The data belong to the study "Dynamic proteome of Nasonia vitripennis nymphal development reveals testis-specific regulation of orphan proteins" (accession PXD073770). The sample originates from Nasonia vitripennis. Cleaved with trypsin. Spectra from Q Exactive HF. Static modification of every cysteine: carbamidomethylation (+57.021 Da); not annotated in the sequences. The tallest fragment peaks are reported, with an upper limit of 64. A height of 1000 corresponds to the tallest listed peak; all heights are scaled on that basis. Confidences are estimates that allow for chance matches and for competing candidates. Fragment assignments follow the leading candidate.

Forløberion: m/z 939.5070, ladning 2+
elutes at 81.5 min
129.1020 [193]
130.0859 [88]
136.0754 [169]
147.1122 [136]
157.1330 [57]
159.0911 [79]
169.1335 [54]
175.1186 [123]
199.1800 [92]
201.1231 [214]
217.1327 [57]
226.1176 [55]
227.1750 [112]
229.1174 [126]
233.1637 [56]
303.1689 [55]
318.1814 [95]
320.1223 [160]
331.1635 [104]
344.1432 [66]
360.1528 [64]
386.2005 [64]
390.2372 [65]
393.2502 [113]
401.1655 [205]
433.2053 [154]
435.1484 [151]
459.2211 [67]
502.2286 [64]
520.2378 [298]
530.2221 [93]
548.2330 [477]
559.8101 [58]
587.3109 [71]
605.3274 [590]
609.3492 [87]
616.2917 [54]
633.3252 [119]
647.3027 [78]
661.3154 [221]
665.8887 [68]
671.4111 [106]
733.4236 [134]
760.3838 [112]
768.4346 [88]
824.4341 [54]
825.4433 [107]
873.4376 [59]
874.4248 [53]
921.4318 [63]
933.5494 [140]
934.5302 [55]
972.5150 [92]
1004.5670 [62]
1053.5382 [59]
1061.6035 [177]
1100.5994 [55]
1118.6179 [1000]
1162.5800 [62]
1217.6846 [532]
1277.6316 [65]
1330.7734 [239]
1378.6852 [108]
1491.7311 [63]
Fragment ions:
1118.62 y11
605.33 y5
1217.68 y12
548.23 b5
520.24 a5
1330.77 y13
661.32 b6
201.12 a2
401.17 b4
129.10 y1-H2O
1061.60 y10
320.12 internal-DGF
433.21 internal-IDGF
933.55 y8
147.11 y1
733.42 y6
229.12 b2
633.33 a6
393.25 y3
760.38 b7
825.44 y16++
318.18 internal-GFL
530.22 b5-H2O
130.09 y1-NH3
609.35 y12++
587.31 y5-H2O
665.89 y13++
459.22 internal-PDFV
344.14 b3
360.15 internal-PDF
1004.57 y9
559.81 y11++
1100.60 y11-H2O
874.42 b9
Suggested sequence: DIDGFLVGGASLKPDFVK
Conf.: almost certain, 99%
Mass error: +3.2 ppm | Backbone bonds with an ion: 13 of 17 | Order taken from the database: D1-I2, S11-L12, P14-D15, F16-V17